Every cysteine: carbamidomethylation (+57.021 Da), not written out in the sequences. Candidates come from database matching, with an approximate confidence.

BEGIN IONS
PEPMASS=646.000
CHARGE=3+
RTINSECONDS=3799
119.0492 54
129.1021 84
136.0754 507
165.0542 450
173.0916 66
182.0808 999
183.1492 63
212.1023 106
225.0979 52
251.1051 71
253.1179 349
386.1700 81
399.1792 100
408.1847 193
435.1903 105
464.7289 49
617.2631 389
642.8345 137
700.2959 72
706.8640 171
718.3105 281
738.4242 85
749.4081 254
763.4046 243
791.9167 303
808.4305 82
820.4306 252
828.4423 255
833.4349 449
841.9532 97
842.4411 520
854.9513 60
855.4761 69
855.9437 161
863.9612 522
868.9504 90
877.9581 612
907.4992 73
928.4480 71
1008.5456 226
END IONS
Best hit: SNRSGDTPITVRQLGTAY
Probability correct: 99%
Mods: none | Matched intensity: 68% | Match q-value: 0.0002 | Protein's organism: Homo sapiens
Fragment annotation: 136.0754 immonium Y; 173.0916 internal-TA; 182.0808 y1; 253.1179 y2; 399.1792 b8-H2O²⁺; 408.1847 b8²⁺; 464.7289 b9²⁺; 617.2631 b6; 642.8345 b12²⁺; 700.2959 b7-H2O; 706.8640 b13²⁺; 718.3105 b7; 763.4046 b14²⁺; 791.9167 b15²⁺; 808.4305 y7; 833.4349 b16-H2O²⁺; 842.4411 b16²⁺; 868.9504 b17-H2O²⁺; 877.9581 b17²⁺; 907.4992 y8; 928.4480 b9; 1008.5456 y9

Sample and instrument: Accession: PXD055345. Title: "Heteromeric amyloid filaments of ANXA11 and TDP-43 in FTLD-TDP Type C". This one is from Homo sapiens. The sample: material: prefrontal cortex, sarkosyl-insoluble filament extract; clinical group: FTLD-TDP type C; extract: sarkosyl-insoluble, chymotrypsin digest; fraction: 4. Enzyme: chymotrypsin. Measured on Q Exactive Plus (HCD).